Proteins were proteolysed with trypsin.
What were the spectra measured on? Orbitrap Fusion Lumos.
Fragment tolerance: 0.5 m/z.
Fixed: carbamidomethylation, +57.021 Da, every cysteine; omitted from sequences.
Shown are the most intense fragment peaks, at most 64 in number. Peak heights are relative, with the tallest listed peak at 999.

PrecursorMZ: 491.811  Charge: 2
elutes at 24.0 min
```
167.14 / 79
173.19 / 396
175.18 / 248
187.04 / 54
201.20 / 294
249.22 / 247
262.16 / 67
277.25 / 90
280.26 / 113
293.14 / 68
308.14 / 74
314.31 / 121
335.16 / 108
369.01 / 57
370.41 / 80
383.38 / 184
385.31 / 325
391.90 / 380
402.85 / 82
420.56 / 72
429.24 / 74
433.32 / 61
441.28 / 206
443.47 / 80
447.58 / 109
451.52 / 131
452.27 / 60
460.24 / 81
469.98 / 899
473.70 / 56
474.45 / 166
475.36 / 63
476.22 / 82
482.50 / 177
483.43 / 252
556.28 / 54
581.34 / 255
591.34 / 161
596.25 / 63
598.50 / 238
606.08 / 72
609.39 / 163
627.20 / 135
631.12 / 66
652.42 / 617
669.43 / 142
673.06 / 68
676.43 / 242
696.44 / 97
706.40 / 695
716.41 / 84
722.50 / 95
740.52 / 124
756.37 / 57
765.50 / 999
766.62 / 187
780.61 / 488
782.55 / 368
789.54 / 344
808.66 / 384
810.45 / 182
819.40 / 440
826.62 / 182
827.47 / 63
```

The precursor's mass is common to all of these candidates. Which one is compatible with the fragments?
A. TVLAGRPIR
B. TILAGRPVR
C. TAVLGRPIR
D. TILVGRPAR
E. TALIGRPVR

Candidate A, TVLAGRPIR. Ion matches (b and y): 11 for A, 4 for B, 7 for C, 5 for D and 6 for E.

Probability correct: 99%
Explained peaks: {"a2": 173.19, "y1": 175.18, "b2": 201.20, "b3": 314.31, "y3 or b4": 385.31, "y7++": 391.90, "b6-NH3 or y5-NH3": 581.34, "y5 or b6": 598.50, "y6": 669.43, "y7": 782.55, "b8": 808.66}